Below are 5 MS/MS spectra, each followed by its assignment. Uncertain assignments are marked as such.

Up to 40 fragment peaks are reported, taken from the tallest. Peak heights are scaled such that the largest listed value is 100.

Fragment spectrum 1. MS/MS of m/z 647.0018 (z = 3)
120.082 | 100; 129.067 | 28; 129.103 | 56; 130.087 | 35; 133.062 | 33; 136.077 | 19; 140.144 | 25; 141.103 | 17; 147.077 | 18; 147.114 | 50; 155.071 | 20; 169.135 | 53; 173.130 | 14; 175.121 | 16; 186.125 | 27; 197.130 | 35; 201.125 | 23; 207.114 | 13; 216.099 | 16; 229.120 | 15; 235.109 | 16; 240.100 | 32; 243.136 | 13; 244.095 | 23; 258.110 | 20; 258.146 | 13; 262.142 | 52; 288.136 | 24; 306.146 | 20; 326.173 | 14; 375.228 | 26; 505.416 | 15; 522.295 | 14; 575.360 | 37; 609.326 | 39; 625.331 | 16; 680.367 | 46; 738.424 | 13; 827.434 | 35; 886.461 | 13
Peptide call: EQIK[+57.0215]SLNNQFASFIDK
Confidence: unlikely, 30%
Next best: nothing close
Assigned peaks:
120.082 | 100 imm F; 129.067 | 28 ?; 129.103 | 56 y1-H2O; 130.087 | 35 y1-NH3; 133.062 | 33 ?; 136.077 | 19 ?; 140.144 | 25 ?; 141.103 | 17 ?; 147.077 | 18 ?; 147.114 | 50 y1; 155.071 | 20 ?; 169.135 | 53 ?; 173.130 | 14 int(SL-CO); 175.121 | 16 ?; 186.125 | 27 ?; 197.130 | 35 ?; 201.125 | 23 int(SL); 207.114 | 13 int(SF-CO); 216.099 | 16 ?; 229.120 | 15 int(ID); 235.109 | 16 int(SF); 240.100 | 32 b2-H2O; 243.136 | 13 ?; 244.095 | 23 ?; 258.110 | 20 b2; 258.146 | 13 ?; 262.142 | 52 y2; 288.136 | 24 int(FAS-H2O); 306.146 | 20 int(FAS); 326.173 | 14 ?; 375.228 | 26 y3; 505.416 | 15 ?; 522.295 | 14 y4; 575.360 | 37 ?; 609.326 | 39 y5; 625.331 | 16 b5-H2O; 680.367 | 46 y6; 738.424 | 13 b6-H2O; 827.434 | 35 y7; 886.461 | 13 ?

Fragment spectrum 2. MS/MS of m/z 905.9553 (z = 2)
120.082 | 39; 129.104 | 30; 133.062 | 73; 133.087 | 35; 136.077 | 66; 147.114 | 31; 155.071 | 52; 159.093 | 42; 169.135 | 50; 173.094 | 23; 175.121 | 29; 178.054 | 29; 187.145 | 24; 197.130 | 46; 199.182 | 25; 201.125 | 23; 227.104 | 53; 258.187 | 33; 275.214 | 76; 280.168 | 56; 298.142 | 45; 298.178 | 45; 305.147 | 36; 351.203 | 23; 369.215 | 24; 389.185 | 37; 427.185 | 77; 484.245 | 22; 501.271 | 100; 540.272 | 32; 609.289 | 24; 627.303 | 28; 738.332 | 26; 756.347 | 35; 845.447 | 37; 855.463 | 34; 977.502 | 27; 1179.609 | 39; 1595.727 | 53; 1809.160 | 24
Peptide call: ISEPEAEISPGSLPVTAN
Confidence: probable, 90%
Next best: nothing close
Elemental formula: C78H127N19O30
Cleavages seen: 7 of 17
Assigned peaks:
120.082 | 39 ?; 129.104 | 30 ?; 133.062 | 73 y1; 133.087 | 35 ?; 136.077 | 66 ?; 147.114 | 31 ?; 155.071 | 52 ?; 159.093 | 42 ?; 169.135 | 50 ?; 173.094 | 23 ?; 175.121 | 29 ?; 178.054 | 29 ?; 187.145 | 24 ?; 197.130 | 46 ?; 199.182 | 25 ?; 201.125 | 23 b2; 227.104 | 53 ?; 258.187 | 33 ?; 275.214 | 76 ?; 280.168 | 56 int(ISP-H2O); 298.142 | 45 int(PEA); 298.178 | 45 int(ISP); 305.147 | 36 y3; 351.203 | 23 ?; 369.215 | 24 int(PVTA); 389.185 | 37 ?; 427.185 | 77 int(EPEA); 484.245 | 22 y5-NH3; 501.271 | 100 y5; 540.272 | 32 int(PEAEI); 609.289 | 24 b6-H2O; 627.303 | 28 b6; 738.332 | 26 b7-H2O; 756.347 | 35 b7; 845.447 | 37 ?; 855.463 | 34 y9; 977.502 | 27 ?; 1179.609 | 39 ?; 1595.727 | 53 ?; 1809.160 | 24 ?

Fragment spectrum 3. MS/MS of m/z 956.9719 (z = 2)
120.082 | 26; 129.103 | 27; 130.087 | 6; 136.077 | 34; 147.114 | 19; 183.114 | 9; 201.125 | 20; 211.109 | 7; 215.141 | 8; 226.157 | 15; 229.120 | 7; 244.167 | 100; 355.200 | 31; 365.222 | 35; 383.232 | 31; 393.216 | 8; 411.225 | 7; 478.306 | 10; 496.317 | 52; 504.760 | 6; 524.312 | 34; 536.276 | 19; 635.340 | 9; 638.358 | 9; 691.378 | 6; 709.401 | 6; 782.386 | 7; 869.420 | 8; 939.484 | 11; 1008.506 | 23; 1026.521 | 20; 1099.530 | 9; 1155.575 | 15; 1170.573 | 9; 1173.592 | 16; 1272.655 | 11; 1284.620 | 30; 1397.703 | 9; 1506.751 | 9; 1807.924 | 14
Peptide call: KEEEIEFLYNENTVR
Confidence: probable, 85%
Next best: nothing close
Elemental formula: C84H129N21O30
Cleavages seen: 4 of 14
Assigned peaks:
120.082 | 26 imm F; 129.103 | 27 ?; 130.087 | 6 ?; 136.077 | 34 imm Y; 147.114 | 19 ?; 183.114 | 9 ?; 201.125 | 20 ?; 211.109 | 7 ?; 215.141 | 8 ?; 226.157 | 15 ?; 229.120 | 7 ?; 244.167 | 100 ?; 355.200 | 31 ?; 365.222 | 35 ?; 383.232 | 31 ?; 393.216 | 8 ?; 411.225 | 7 ?; 478.306 | 10 ?; 496.317 | 52 ?; 504.760 | 6 y8++; 524.312 | 34 ?; 536.276 | 19 ?; 635.340 | 9 ?; 638.358 | 9 ?; 691.378 | 6 ?; 709.401 | 6 ?; 782.386 | 7 ?; 869.420 | 8 ?; 939.484 | 11 ?; 1008.506 | 23 y8; 1026.521 | 20 ?; 1099.530 | 9 ?; 1155.575 | 15 y9; 1170.573 | 9 ?; 1173.592 | 16 ?; 1272.655 | 11 ?; 1284.620 | 30 y10; 1397.703 | 9 y11; 1506.751 | 9 ?; 1807.924 | 14 ?

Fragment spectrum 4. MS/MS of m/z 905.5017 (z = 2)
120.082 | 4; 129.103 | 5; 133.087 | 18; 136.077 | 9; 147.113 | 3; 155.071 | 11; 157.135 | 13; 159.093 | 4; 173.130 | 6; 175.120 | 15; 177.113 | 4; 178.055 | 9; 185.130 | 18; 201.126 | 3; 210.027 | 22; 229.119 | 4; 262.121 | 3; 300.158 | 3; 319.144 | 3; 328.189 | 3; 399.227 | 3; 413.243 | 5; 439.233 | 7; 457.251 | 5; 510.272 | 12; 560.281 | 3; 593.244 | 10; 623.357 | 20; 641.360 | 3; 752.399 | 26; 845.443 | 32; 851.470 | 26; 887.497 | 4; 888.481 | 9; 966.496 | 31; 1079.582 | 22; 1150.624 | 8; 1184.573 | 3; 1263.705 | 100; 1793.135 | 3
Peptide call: LTSTKLSLDVEIATYR
Confidence: confident, 98%
Next best: nothing close
Elemental formula: C80H136N20O27
Cleavages seen: 8 of 15
Assigned peaks:
120.082 | 4 ?; 129.103 | 5 ?; 133.087 | 18 ?; 136.077 | 9 imm Y; 147.113 | 3 ?; 155.071 | 11 ?; 157.135 | 13 ?; 159.093 | 4 ?; 173.130 | 6 ?; 175.120 | 15 y1; 177.113 | 4 ?; 178.055 | 9 ?; 185.130 | 18 ?; 201.126 | 3 ?; 210.027 | 22 ?; 229.119 | 4 ?; 262.121 | 3 ?; 300.158 | 3 ?; 319.144 | 3 ?; 328.189 | 3 int(LDV); 399.227 | 3 ?; 413.243 | 5 int(VEIA); 439.233 | 7 y3; 457.251 | 5 ?; 510.272 | 12 y4; 560.281 | 3 ?; 593.244 | 10 ?; 623.357 | 20 y5; 641.360 | 3 ?; 752.399 | 26 y6; 845.443 | 32 ?; 851.470 | 26 y7; 887.497 | 4 ?; 888.481 | 9 ?; 966.496 | 31 y8; 1079.582 | 22 y9; 1150.624 | 8 ?; 1184.573 | 3 ?; 1263.705 | 100 ?; 1793.135 | 3 ?

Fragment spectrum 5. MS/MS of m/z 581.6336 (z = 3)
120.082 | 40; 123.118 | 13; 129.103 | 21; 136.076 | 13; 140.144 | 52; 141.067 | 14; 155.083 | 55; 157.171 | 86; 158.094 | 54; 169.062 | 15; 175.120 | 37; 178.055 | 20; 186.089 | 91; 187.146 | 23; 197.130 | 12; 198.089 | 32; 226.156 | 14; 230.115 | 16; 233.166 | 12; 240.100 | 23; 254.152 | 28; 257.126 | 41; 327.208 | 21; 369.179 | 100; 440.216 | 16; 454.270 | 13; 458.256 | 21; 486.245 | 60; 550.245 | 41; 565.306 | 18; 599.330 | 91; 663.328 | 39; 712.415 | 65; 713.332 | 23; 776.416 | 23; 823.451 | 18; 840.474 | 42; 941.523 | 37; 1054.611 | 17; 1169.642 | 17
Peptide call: NAAPGVDLTQLLNNM[+15.9949]R
Confidence: probable, 90%
Next best: nothing close
Elemental formula: C72H123N23O25S
Cleavages seen: 6 of 15
Assigned peaks:
120.082 | 40 ?; 123.118 | 13 ?; 129.103 | 21 ?; 136.076 | 13 ?; 140.144 | 52 ?; 141.067 | 14 ?; 155.083 | 55 ?; 157.171 | 86 ?; 158.094 | 54 a2; 169.062 | 15 b2-NH3; 175.120 | 37 y1; 178.055 | 20 ?; 186.089 | 91 b2; 187.146 | 23 ?; 197.130 | 12 ?; 198.089 | 32 ?; 226.156 | 14 ?; 230.115 | 16 ?; 233.166 | 12 ?; 240.100 | 23 b3-NH3; 254.152 | 28 int(PGV); 257.126 | 41 b3; 327.208 | 21 ?; 369.179 | 100 int(PGVD); 440.216 | 16 ?; 454.270 | 13 ?; 458.256 | 21 ?; 486.245 | 60 y4-CH4SO; 550.245 | 41 y4; 565.306 | 18 ?; 599.330 | 91 y5-CH4SO; 663.328 | 39 y5; 712.415 | 65 y6-CH4SO; 713.332 | 23 ?; 776.416 | 23 y6; 823.451 | 18 ?; 840.474 | 42 y7-CH4SO; 941.523 | 37 y8-CH4SO; 1054.611 | 17 y9-CH4SO; 1169.642 | 17 y10-CH4SO

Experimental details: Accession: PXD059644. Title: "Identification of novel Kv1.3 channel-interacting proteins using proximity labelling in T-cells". The sample material stems from Homo sapiens. The sample was digested using trypsin. Instrument used: Q Exactive. Peaks come from MaxQuant's processed lists, in which most multiply charged fragments are given as 1+.